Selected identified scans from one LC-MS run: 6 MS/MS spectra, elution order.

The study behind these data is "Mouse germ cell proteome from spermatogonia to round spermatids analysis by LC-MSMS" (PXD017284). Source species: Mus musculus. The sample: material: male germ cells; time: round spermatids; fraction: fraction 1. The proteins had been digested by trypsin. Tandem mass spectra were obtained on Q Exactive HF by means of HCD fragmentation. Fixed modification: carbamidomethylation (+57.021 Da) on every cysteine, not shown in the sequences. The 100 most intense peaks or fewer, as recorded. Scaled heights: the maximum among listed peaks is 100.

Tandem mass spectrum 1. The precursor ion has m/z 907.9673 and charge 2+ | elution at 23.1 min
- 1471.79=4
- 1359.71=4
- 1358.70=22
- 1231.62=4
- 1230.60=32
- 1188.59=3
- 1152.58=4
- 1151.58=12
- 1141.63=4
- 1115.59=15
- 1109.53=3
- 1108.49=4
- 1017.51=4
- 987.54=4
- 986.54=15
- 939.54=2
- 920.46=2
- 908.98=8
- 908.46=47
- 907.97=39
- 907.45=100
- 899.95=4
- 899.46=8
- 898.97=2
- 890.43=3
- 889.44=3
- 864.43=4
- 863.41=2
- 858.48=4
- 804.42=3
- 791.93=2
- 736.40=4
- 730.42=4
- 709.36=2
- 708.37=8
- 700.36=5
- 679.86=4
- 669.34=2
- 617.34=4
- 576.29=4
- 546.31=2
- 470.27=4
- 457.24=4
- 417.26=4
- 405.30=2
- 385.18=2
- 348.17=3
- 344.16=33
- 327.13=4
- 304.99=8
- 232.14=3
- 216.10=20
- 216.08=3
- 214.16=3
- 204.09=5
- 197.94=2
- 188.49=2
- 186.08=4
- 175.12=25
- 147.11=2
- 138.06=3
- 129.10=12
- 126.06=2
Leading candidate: SQQLKDEGAQLAENKR
Est. probability: 99%
Lower-ranked matches: none
Peak labels: b3 344.16, y11 1230.60, y1 175.12, y12 1358.70, b2 216.10, y10 1115.59, y9 986.54, precursor-NH3^2 899.46, b6 700.36, y11 13C 1231.62, y13^2 736.40, y3 417.26, y13 1471.79, y7 858.48, y5 617.34, y9 13C 987.54, y6 730.42, y12^2 679.86, y12 13C 1359.71, b4 457.24, b3-NH3 327.13, y14-NH3^2 791.93, y4 546.31, precursor-H2O^2 898.97

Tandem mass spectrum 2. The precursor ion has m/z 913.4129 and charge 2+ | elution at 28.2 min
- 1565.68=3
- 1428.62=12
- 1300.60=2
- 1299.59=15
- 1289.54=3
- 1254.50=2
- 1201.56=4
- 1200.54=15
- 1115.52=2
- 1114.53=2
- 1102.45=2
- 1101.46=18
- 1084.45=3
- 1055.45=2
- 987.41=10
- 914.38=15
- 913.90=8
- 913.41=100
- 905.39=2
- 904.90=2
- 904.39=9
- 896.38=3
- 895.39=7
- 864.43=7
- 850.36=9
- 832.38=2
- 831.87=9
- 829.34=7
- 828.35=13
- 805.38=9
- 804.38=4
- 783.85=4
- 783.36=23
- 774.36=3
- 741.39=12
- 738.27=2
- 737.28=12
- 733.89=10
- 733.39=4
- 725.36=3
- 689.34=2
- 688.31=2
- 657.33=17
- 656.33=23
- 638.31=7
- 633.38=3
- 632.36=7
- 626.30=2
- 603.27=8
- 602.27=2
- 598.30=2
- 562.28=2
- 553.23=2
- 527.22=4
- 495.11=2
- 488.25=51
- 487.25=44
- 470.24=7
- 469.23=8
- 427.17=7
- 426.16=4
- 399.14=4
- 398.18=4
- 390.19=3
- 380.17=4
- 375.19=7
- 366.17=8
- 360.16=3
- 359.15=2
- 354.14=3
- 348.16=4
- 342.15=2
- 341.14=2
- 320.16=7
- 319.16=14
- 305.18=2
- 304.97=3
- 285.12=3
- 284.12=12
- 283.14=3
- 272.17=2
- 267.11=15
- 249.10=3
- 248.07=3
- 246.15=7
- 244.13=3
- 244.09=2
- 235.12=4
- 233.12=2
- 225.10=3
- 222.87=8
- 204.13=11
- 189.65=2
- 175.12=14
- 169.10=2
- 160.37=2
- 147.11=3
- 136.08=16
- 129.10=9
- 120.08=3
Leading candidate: YPHEVVNHLSCDEAR
Est. probability: 99%
Lower-ranked matches: none
Peak labels: precursor^2 913.41, y13^2 783.36, y9 1101.46, Y immonium 136.08, y11 1299.59, y10 1200.54, y1 175.12, y6 737.28, y12 1428.62, y8 987.41, y7 850.36, precursor-H2O^2 904.39, y14^2 831.87, int. HEV 366.17, precursor^2 13C 913.90, y3 375.19, y2 246.15, b3-H2O 380.17, b3 398.18, int. HEV-H2O 348.16, b4 527.22, b6 725.36, y9-NH3 1084.45, y13 1565.68, y13-H2O^2 774.36, y14^2 13C 832.38, a2 233.12, precursor-H2O^2 13C 904.90, b5 626.30

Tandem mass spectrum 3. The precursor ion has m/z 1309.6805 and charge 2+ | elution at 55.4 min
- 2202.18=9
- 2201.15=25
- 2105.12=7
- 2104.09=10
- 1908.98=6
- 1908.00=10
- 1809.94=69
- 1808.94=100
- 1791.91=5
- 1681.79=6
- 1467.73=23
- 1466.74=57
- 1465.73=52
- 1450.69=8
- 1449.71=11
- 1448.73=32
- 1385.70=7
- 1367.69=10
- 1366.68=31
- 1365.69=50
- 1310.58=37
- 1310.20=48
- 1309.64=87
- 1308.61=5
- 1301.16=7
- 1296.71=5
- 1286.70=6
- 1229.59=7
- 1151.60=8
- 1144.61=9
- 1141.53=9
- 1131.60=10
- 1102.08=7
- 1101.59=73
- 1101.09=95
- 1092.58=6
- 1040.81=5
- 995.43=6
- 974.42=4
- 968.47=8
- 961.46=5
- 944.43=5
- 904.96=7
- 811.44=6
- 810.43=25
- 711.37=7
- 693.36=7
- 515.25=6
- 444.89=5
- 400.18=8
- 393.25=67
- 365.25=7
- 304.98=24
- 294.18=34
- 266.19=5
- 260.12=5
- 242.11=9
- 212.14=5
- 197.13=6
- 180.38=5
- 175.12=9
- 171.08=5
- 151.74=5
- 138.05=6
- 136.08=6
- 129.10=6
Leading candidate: TSAASPPVVPSAEQPRPIVEEELSK
Est. probability: 90%
Lower-ranked matches: none
Peak labels: y16 1808.94, y20^2 1101.09, y20^2 13C 1101.59, y16 13C 1809.94, int. PPVV 393.25, int. PPV 294.18, b9 810.43, y20 2201.15, y19 2104.09, y17 1908.00, b3-H2O 242.11, y21^2 1144.61, b5-H2O 400.18, b8-H2O 693.36, y16^2 904.96, precursor-NH3^2 1301.16, y20^2 13C2 1102.08, b8 711.37, b6 515.25, y20-NH3^2 1092.58, b9 13C 811.44, int. PV 197.13, y1-H2O 129.10, b3 260.12, y11 1296.71, y16-NH3 1791.91, b2-H2O 171.08

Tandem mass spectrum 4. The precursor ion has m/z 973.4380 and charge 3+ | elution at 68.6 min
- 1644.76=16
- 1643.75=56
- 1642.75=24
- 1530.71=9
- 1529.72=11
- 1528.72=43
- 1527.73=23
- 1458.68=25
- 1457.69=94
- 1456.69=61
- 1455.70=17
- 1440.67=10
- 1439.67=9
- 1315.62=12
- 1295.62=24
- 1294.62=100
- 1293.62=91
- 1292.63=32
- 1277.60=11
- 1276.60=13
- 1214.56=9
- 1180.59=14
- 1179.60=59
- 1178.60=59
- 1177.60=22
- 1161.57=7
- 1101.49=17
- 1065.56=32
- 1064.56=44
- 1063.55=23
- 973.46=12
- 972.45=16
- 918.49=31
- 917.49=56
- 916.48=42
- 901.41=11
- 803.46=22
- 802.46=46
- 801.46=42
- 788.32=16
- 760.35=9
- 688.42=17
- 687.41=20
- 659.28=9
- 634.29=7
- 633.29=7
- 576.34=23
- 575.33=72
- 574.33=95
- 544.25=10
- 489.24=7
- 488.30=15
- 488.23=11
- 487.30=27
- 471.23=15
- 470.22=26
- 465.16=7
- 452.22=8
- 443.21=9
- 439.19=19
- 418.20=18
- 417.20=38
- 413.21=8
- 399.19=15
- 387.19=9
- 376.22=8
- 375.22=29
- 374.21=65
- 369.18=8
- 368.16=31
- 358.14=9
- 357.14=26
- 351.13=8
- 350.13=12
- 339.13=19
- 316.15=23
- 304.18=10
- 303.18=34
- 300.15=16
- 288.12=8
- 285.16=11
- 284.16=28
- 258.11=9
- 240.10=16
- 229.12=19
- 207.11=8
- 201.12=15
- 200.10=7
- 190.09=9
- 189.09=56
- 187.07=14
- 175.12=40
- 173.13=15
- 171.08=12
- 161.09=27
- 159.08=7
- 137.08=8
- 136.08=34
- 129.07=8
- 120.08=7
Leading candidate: EQQALNLSECSQSQTLEAIEDMHEK
Est. probability: 90%
Lower-ranked matches: none
Peak labels: b3-H2O 368.16, b4-H2O 439.19, y9 1101.49, b2-H2O 240.10, y6 788.32, y11 1315.62, y7 901.41, y4 544.25, y10 1214.56, y5 659.28, b2 258.11, y3 413.21, y3^2 207.11

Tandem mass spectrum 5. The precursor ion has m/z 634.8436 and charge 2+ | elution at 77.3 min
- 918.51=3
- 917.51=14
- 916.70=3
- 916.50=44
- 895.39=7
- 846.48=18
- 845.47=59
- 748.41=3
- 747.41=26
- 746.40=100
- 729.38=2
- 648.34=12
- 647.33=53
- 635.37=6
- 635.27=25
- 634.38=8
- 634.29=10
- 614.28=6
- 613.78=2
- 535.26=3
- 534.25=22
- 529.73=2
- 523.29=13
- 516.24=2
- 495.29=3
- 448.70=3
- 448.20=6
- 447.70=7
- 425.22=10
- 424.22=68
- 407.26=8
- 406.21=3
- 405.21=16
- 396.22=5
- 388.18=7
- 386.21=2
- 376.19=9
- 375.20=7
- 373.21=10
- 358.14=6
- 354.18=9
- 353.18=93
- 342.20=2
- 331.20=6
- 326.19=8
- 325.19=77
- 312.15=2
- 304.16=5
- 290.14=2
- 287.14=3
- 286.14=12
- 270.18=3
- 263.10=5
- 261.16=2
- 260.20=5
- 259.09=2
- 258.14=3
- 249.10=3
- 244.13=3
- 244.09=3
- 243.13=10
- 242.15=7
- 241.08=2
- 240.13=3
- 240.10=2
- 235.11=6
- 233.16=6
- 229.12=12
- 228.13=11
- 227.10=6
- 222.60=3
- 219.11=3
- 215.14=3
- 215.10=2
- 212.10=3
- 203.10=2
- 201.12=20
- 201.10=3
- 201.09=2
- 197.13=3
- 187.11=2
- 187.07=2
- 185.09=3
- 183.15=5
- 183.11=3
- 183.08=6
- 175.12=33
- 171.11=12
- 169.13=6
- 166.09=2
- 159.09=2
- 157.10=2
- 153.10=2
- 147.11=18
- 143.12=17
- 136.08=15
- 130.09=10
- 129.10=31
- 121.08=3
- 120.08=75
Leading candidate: [Gln->pyro-Glu]-QAGLAVVLETER
Est. probability: 99%
Lower-ranked matches: none
Peak labels: y6 746.40, b4 353.18, a4 325.19, b5 424.22, y7 845.47, y5 647.33, y8 916.50, y1 175.12, y6 13C 747.41, y4 534.25, y7 13C 846.48, int. GL-CO 143.12, y3 405.21, y8 13C 917.51, b6 523.29, int. GL 171.11, y5 13C 648.34, int. LE 243.13, b5 13C 425.22, b4 13C 354.18, a4 13C 326.19, int. AGL 242.15, y3-NH3 388.18, b2 183.08, a5 396.22, y2 304.16, y2-NH3 287.14, int. AVV 270.18, a6 495.29, y4 13C 535.26, int. LE-CO 215.14, a3 212.10, y8 13C2 918.51, y3 13C 406.21, y6 13C2 748.41, y4-H2O 516.24, b3 240.10, y6-NH3 729.38, int. VLE 342.20

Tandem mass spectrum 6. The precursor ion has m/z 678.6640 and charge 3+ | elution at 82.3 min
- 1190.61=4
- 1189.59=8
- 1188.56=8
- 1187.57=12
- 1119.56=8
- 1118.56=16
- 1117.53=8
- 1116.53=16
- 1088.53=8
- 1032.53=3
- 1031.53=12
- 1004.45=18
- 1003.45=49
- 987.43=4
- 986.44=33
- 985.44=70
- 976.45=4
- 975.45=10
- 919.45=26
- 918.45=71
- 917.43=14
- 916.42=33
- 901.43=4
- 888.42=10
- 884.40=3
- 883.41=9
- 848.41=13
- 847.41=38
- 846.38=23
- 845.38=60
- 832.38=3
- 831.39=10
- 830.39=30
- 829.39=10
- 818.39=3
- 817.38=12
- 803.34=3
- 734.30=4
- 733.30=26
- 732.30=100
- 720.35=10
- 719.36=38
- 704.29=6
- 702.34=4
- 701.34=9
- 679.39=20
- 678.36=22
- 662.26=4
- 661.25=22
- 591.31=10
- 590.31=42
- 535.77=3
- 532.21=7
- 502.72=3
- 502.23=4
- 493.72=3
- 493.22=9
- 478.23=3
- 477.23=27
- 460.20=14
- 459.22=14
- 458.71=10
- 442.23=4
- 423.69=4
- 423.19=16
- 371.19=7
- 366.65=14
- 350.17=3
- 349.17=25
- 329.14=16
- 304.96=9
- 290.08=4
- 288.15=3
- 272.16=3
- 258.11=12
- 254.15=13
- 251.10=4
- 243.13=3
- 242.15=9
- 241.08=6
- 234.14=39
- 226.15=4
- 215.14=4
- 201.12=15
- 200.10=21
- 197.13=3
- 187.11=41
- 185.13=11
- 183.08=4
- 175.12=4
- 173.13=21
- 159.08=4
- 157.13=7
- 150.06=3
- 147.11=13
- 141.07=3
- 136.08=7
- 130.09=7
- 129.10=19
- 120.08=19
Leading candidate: DRMEEALASLAQELQDSK
Est. probability: 99%
Lower-ranked matches: none
Peak labels: b6 732.30, y8 918.45, b9-H2O 985.44, b7 845.38, b9 1003.45, y5 590.31, y2 234.14, y7 847.41, y6 719.36, b9-H2O 13C 986.44, b8 916.42, y7-NH3 830.39, y4 477.23, y8 13C 919.45, b6 13C 733.30, y3 349.17, b7 13C 846.38, b5 661.25, int. SL-CO 173.13, int. AQ 200.10, y1-H2O 129.10, b9 13C 1004.45, y10 1118.56, b7^2 423.19, b10 1116.53, int. AQE 329.14, int. SL 201.12, y4-NH3 460.20, b8 13C 917.43, y4-H2O 459.22, b6^2 366.65, int. LAS-H2O 254.15, y1 147.11, y7 13C 848.41, a7 817.38, y9 1031.53, b11 1187.57, int. QE 258.11, int. AL 185.13, y6 13C 720.35, a8 888.42, y5 13C 591.31, b8^2 458.71, y7-H2O 829.39, a9 975.45, y7-NH3 13C 831.39, b9-H2O^2 493.22, int. LQ 242.15, y6-H2O 701.34, b11 13C 1188.56, y11 1189.59, b10 13C 1117.53, a10 1088.53, y10 13C 1119.56, int. AL-CO 157.13, b4 532.21, int. QEL 371.19, y1-NH3 130.09, int. LAQE 442.23, b6 13C2 734.30, y8-NH3 901.43, b5 13C 662.26, b7^2 13C 423.69, int. EL-CO 215.14, int. AS 159.08, b9^2 502.23, y6-H2O 13C 702.34, int. AS-H2O 141.07, y4 13C 478.23, y3 13C 350.17, y7-NH3 13C2 832.38, b9-H2O^2 13C 493.72, a7 13C 818.39, int. LAS 272.16, int. EL 243.13, b9^2 13C 502.72, y9 13C 1032.53